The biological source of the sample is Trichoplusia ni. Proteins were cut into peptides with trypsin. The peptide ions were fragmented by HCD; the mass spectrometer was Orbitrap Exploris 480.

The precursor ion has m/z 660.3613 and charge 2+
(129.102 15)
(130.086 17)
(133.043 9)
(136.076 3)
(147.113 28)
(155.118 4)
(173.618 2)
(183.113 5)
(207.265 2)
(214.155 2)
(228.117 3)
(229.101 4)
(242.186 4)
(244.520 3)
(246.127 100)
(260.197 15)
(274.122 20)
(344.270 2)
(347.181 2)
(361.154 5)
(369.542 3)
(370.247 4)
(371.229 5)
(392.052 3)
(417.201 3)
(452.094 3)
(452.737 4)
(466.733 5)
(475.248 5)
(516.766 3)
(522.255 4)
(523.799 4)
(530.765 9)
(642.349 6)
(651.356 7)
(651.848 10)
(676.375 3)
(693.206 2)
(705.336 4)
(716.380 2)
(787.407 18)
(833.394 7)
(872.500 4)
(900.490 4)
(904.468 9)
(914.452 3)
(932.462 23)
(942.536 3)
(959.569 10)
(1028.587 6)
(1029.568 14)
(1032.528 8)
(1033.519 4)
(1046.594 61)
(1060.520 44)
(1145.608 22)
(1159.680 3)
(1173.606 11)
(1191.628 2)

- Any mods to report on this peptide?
  Yes, it is modified: carbamidomethylation on C1.

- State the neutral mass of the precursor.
  The neutral mass is 1318.708 Da, from (m/z − 1.00728) × 2.

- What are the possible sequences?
  C[Carbamidomethyl]ISSTRQVQIK (99%)

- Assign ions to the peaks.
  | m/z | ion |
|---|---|
| 129.102 | y1-H2O+ |
| 130.086 | y1-NH3+ |
| 133.043 | a1+ |
| 147.113 | y1+ |
| 242.186 | y2-H2O+ |
| 246.127 | a2+ |
| 260.197 | y2+ |
| 274.122 | b2+ |
| 361.154 | b3+ |
| 370.247 | y3-H2O+ |
| 371.229 | y3-NH3+ |
| 417.201 | b7++ |
| 466.733 | b8++ |
| 522.255 | b9-NH3++ |
| 523.799 | y9++ |
| 530.765 | b9++ |
| 651.356 | p-H2O++ |
| 651.848 | p-NH3++ |
| 705.336 | b6+ |
| 833.394 | b7+ |
| 904.468 | a8+ |
| 914.452 | b8-H2O+ |
| 932.462 | b8+ |
| 942.536 | y8-NH3+ |
| 959.569 | y8+ |
| 1028.587 | y9-H2O+ |
| 1029.568 | y9-NH3+ |
| 1032.528 | a9+ |
| 1046.594 | y9+ |
| 1060.520 | b9+ |
| 1145.608 | a10+ |
| 1159.680 | y10+ |
| 1173.606 | b10+ |